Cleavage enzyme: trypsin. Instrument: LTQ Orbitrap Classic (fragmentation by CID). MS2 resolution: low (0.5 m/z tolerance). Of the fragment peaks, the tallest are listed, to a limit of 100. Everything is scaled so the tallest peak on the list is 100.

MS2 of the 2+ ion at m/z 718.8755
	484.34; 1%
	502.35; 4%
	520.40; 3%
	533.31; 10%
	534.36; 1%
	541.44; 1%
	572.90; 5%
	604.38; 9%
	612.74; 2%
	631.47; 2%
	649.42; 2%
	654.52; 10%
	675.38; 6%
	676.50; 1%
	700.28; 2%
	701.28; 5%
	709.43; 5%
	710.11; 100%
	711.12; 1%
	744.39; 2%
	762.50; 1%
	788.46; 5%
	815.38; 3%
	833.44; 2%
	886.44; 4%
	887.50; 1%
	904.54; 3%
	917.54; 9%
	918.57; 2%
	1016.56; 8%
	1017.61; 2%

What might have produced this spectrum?
EYKVELAAPGMTK - 99%

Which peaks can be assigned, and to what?
precursor-H2O 2+: 710.11
y5: 533.31
y12 2+: 654.52
y9: 917.54
y6: 604.38
y10: 1016.56
y7: 675.38
y8: 788.46
y11 2+: 572.90
b8-H2O: 886.44
b4-H2O: 502.35
b7-H2O: 815.38
b8: 904.54
b4: 520.40
b6-H2O: 744.39
y9 isotope: 918.57
y10 isotope: 1017.61
b6: 762.50
y7 isotope: 676.50
y5 isotope: 534.36

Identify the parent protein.
Heat shock protein Hsp20 (ERS852557_02001, A0A174RZ40), residues 42 to 54; the same sequence is also encoded elsewhere (other genes: 2).